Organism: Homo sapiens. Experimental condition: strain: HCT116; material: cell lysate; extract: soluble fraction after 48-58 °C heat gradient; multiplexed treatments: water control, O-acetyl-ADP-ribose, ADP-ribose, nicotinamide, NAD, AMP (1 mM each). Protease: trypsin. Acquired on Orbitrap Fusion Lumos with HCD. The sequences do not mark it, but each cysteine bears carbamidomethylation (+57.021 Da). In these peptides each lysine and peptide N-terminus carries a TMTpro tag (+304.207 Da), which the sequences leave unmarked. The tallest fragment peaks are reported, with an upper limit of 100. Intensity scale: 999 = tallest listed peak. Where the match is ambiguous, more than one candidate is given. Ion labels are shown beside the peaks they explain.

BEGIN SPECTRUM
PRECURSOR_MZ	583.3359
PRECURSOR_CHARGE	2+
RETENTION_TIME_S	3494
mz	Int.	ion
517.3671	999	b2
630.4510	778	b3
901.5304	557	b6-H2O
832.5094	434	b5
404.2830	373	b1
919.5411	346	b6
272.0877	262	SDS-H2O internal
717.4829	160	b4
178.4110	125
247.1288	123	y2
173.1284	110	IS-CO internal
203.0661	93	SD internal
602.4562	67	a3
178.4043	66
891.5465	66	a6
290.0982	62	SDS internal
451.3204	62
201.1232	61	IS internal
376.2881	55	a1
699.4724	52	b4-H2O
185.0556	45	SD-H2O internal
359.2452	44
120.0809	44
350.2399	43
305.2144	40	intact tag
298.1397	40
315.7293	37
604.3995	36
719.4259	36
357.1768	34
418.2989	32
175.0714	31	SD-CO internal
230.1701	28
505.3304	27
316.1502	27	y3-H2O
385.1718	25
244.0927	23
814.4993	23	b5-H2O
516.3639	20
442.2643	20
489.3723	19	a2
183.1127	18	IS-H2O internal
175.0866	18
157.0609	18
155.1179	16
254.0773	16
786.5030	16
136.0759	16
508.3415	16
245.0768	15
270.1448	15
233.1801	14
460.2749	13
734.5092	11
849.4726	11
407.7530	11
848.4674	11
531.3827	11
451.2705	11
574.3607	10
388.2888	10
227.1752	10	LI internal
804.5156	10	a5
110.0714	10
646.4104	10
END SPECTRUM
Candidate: VLISDSLD [almost certain]
Modified residues: only the fixed ones | Elemental formula: C45[13C]7H89N9[15N]2O18 | Precursor error: +0.8 ppm | Explained intensity: 82% | Bond coverage: 6 of 7 | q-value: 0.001 | Organism: Homo sapiens | Observed mass: 1164.657 Da